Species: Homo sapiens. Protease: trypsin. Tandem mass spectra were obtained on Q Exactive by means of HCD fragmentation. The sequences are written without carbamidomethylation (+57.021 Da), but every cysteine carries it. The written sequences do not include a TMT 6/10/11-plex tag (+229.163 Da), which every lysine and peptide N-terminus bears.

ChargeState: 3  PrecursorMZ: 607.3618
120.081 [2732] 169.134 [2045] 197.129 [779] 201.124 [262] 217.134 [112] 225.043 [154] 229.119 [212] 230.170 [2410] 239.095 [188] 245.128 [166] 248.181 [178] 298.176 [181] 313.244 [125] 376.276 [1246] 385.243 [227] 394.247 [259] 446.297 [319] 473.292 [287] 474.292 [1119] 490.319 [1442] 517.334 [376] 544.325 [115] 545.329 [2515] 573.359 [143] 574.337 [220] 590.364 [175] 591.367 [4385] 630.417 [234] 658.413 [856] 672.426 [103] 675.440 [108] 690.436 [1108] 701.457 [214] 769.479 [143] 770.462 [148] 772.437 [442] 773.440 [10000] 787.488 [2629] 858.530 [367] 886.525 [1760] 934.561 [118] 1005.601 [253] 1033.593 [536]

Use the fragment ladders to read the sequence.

The 3+ precursor ion, m/z 607.3618, has neutral mass 1819.064 Da.

Beginning at water plus a proton (19.018), read the y ions from the C-terminus:
y1 376.276: +357.258 = K(+229.16)
y2 490.319: +114.043 = N
y3 591.367: +101.048 = T
y4 690.436: +99.069 = V
y5 787.488: +97.052 = P
y6 934.561: +147.073 = F
From: last y ion; to: whole peptide (MH+); difference: 885.51 = a gap (residues unknown)

Take a proton (1.007) as the start and read the b series from the N-terminus:
b2 474.292: +473.285 = a gap consistent with F + P, or L/I + M, after taking off the terminal +229.16
b3 545.329: +71.037 = A
b4 658.413: +113.084 = L/I
b5 773.440: +115.027 = D
b6 886.525: +113.085 = L/I
b7 1033.593: +147.068 = F

The steps fix [473.285]ALDLFPVTNK, where a mass stands for residues that they leave open. Mass does not tell L from I, so L stands for either.

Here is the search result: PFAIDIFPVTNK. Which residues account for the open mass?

(tmt)-PF accounts for the 473.285 gap (calc. 473.284).
The peptide's calculated mass is 1819.065 Da.

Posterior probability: 0.99
Interpreted peaks:
120.081 Imm-F
169.134 int PV-CO
197.129 int PV
201.124 int VT
217.134 int FP-CO
229.119 int ID
230.170 cleaved tag
245.128 int FP
298.176 int PVT
376.276 y1
385.243 y5-H2O^2
394.247 y5^2
446.297 a2
473.292 y2-NH3
474.292 b2
490.319 y2
517.334 a3
545.329 b3
573.359 y3-H2O
574.337 y3-NH3
591.367 y3
630.417 a4
658.413 b4
672.426 y4-H2O
690.436 y4
769.479 y5-H2O
770.462 y5-NH3
773.440 b5
787.488 y5
858.530 a6
886.525 b6
934.561 y6
1005.601 a7
1033.593 b7